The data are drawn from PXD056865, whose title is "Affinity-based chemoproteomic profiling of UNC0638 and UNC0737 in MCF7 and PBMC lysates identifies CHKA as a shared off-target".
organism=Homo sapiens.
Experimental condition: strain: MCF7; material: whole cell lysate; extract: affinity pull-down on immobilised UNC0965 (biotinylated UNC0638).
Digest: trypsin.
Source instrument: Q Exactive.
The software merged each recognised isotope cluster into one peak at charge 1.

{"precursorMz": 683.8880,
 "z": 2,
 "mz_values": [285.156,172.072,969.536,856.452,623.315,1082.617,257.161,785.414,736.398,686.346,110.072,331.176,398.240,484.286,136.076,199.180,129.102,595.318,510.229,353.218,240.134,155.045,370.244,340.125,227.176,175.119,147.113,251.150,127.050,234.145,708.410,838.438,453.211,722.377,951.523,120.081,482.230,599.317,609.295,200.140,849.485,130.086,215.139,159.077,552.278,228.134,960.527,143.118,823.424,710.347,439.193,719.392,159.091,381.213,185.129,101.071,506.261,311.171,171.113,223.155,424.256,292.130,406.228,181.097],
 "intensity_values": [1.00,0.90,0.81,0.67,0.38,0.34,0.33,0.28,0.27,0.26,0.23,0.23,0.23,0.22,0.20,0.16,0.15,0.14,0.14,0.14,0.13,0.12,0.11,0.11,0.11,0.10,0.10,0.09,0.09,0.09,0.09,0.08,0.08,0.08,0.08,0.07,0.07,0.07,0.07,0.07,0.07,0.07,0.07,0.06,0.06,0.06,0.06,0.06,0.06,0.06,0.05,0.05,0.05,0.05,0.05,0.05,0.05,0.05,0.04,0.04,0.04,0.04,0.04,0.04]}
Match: GNIILAVSDHISK [99%]
Modified residues: none | Calculated monoisotopic mass: 1365.7616 Da | Mass error: -0.1 ppm | Share of listed intensity explained: 70% | Backbone bonds with an ion: 10 of 12 | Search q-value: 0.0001 | Protein match: Constitutive coactivator of peroxisome proliferator-activated receptor gamma (FAM120B, Q96EK7) | Residues: 261-273 | Taxon: Homo sapiens
Marked peaks: 110.072 -> imm. H, 129.102 -> y1-H2O, 130.086 -> y1-NH3, 143.118 -> internal AV-CO, 147.113 -> y1, 155.045 -> b2-NH3, 171.113 -> internal AV, 172.072 -> b2, 185.129 -> internal LA, 199.180 -> internal II-CO, 200.140 -> internal NI-CO, 223.155 -> internal HI-CO, 227.176 -> internal II, 228.134 -> internal NI, 234.145 -> y2, 251.150 -> internal HI, 257.161 -> a3, 285.156 -> b3, 340.125 -> internal SDH, 370.244 -> a4, 381.213 -> b4-NH3, 398.240 -> b4, 439.193 -> internal VSDH, 453.211 -> internal SDHI, 484.286 -> y4, 599.317 -> y5, 686.346 -> y6, 785.414 -> y7, 838.438 -> y8-H2O, 856.452 -> y8, 951.523 -> y9-H2O, 969.536 -> y9, 1082.617 -> y10